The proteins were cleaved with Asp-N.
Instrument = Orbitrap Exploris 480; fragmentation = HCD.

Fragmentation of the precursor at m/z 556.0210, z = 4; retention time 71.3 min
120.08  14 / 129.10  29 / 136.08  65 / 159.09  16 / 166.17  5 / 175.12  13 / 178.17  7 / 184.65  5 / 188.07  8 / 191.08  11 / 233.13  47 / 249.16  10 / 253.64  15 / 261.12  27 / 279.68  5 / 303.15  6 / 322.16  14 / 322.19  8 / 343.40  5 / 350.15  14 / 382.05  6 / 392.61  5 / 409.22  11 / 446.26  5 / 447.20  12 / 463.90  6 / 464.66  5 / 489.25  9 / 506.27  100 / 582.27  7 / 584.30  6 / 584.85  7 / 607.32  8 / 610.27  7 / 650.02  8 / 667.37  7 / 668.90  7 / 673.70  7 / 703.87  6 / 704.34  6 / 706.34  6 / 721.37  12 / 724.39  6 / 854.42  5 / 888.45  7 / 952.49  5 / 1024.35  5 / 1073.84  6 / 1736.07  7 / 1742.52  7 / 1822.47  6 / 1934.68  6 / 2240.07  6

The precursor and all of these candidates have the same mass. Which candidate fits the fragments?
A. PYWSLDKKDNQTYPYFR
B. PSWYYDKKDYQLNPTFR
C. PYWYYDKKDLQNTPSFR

Answer: C, PYWYYDKKDLQNTPSFR.

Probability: 99%
Assigned peaks:
- 175.12: y1
- 322.19: y2
- 409.22: y3
- 506.27: y4
- 253.64: y4^2+
- 607.32: y5
- 721.37: y6
- 667.37: y11^2+
- 261.12: b2
- 447.20: b3
- 610.27: b4
- 489.25: y4-NH3
- 704.34: y6-NH3
- 233.13: a2
- 582.27: a4
- 322.16: internal-YW-CO
- 350.15: internal-YW
- 120.08: imm(F)
- 136.08: imm(Y)
- 159.09: imm(W)